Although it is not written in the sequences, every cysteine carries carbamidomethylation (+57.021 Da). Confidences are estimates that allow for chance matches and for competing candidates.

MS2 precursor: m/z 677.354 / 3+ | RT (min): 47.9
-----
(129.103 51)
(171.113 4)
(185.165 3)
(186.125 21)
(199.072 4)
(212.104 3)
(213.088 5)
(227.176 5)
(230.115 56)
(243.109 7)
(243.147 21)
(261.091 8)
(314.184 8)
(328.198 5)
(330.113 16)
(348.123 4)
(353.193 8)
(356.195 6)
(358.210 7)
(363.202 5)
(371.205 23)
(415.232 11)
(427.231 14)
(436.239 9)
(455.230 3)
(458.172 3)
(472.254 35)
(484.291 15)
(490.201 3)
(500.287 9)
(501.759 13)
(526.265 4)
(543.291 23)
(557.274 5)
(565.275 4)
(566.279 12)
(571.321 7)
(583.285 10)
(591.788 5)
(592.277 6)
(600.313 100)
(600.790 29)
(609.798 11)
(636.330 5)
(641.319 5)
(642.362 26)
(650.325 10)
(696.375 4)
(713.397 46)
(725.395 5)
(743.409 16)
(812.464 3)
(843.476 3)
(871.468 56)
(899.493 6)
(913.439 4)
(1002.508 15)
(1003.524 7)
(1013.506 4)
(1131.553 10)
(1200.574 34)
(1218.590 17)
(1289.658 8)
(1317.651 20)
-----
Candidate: TRIEAATQMESVLGAGGKPN 0.99
Formula: C84H144N26O30S
Monoisotopic mass: 2029.0262 Da
Explained intensity: 82%
Bonds covered: 16 of 19
Observed mass: 2029.040 Da
Explained peaks:
-----
(129.103 51) none
(171.113 4) LG internal
(185.165 3) none
(186.125 21) b3(2+)
(199.072 4) none
(212.104 3) y2-H2O
(213.088 5) y2-NH3
(227.176 5) none
(230.115 56) y2
(243.109 7) GAGG internal
(243.147 21) GGK internal
(261.091 8) ME internal
(314.184 8) AGGK internal
(328.198 5) none
(330.113 16) MES-H2O internal
(348.123 4) MES internal
(353.193 8) none
(356.195 6) none
(358.210 7) y3
(363.202 5) b7-H2O(2+)
(371.205 23) none
(415.232 11) y4
(427.231 14) b8-H2O(2+)
(436.239 9) b8(2+)
(455.230 3) y5-NH3
(458.172 3) none
(472.254 35) y5
(484.291 15) none
(490.201 3) TQME internal
(500.287 9) b4
(501.759 13) b9(2+)
(526.265 4) y6-NH3
(543.291 23) y6
(557.274 5) b10-H2O(2+)
(565.275 4) none
(566.279 12) b10(2+)
(571.321 7) b5
(583.285 10) y7-NH3
(591.788 5) none
(592.277 6) none
(600.313 100) y7
(600.790 29) b11-H2O(2+)
(609.798 11) b11(2+)
(636.330 5) none
(641.319 5) none
(642.362 26) b6
(650.325 10) b12-H2O(2+)
(696.375 4) y8-NH3
(713.397 46) y8
(725.395 5) b7-H2O
(743.409 16) b7
(812.464 3) y9
(843.476 3) a8
(871.468 56) b8
(899.493 6) y10
(913.439 4) none
(1002.508 15) b9
(1003.524 7) none
(1013.506 4) none
(1131.553 10) b10
(1200.574 34) b11-H2O
(1218.590 17) b11
(1289.658 8) a12
(1317.651 20) b12
-----

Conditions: The biological source of the sample is Homo sapiens. Fragmentation method: HCD.